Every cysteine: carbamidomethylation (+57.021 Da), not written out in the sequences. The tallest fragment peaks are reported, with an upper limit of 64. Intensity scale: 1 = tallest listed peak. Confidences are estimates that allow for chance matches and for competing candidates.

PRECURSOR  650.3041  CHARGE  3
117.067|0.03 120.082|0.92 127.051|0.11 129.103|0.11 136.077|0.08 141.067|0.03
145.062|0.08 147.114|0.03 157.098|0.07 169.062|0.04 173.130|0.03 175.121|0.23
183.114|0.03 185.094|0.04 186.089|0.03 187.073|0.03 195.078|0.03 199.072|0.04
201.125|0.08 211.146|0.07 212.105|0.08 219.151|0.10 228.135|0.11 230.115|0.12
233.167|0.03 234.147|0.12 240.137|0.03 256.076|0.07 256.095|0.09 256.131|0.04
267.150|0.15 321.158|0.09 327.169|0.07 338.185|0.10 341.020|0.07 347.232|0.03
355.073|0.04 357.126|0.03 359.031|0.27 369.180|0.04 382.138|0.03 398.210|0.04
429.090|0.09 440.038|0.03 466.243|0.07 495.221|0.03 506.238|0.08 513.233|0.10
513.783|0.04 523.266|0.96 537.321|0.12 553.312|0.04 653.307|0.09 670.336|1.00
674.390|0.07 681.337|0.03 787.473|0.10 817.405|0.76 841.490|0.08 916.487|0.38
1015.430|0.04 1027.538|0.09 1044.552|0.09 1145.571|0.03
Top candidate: [Acetyl]-SEGSLCQTQVFFGQYR
Assignment confidence: highly likely
Chemical formula: C85H125N23O28S; Error: +6.1 ppm; Backbone bonds with an ion: 7 of 15; Protein: Colipase-like protein 1 (CLPSL1, A2RUU4); Residues: 66-81; Taxon: Homo sapiens; Neutral mass: 1947.890 Da; Order taken from the database: S1-Q7, T8-V10
Peak identities: 117.067 [int(GS-CO)] | 120.082 [immonium F] | 127.051 [int(GS-H2O)] | 136.077 [immonium Y] | 145.062 [int(GS)] | 169.062 [int(EG-H2O)] | 173.130 [int(SL-CO)] | 175.121 [y1] | 183.114 [int(SL-H2O)] | 186.089 [int(GQ)] | 187.073 [int(EG)] | 201.125 [int(SL)] | 212.105 [int(QT-H2O)] | 228.135 [int(QV)] | 230.115 [int(QT)] | 321.158 [y2-NH3] | 338.185 [y2] | 466.243 [y3] | 506.238 [y4-NH3] | 523.266 [y4] | 653.307 [y5-NH3] | 670.336 [y5] | 817.405 [y6] | 1015.430 [b9-H2O] | 1145.571 [y9]

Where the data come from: In terms of species, the sample is from Homo sapiens. MS2 fragmentation method: HCD.